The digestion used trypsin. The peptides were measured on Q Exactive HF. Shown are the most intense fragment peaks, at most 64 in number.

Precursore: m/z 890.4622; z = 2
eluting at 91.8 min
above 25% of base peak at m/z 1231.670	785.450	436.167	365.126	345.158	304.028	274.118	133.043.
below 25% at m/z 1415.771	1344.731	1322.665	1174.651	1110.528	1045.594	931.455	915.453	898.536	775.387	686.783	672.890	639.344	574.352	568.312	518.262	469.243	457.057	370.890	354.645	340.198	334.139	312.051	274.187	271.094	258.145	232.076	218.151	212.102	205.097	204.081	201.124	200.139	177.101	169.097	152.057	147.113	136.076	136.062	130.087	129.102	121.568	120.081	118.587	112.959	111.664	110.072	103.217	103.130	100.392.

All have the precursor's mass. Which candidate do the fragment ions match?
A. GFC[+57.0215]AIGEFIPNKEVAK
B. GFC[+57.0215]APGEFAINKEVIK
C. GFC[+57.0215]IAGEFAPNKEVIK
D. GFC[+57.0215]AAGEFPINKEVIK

Best fit: A
The b and y ions that match come to 14 for A, 7 for B, 8 for C and 7 for D.

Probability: 99%
Peak assignments:
| m/z | ion |
|---|---|
| 147.113 | y(1) |
| 218.151 | y(2) |
| 574.352 | y(5) |
| 785.450 | y(7) |
| 898.536 | y(8) |
| 1045.594 | y(9) |
| 1174.651 | y(10) |
| 1231.670 | y(11) |
| 1344.731 | y(12) |
| 672.890 | y(12)++ |
| 1415.771 | y(13) |
| 205.097 | b(2) |
| 365.126 | b(3) |
| 436.167 | b(4) |
| 129.102 | y(1)-H2O |
| 130.087 | y(1)-NH3 |
| 200.139 | y(2)-H2O |
| 201.124 | y(2)-NH3 |
| 177.101 | a(2) |
| 204.081 | int C[+57.0215]A-CO |
| 212.102 | int PN |
| 232.076 | int C[+57.0215]A |
| 258.145 | int KE |
| 334.139 | int GEF |
| 340.198 | int PNK |
| 345.158 | int C[+57.0215]AI |
| 469.243 | int PNKE |
| 639.344 | int PNKEVA |
| 120.081 | immonium F |
| 133.043 | immonium C(cam) |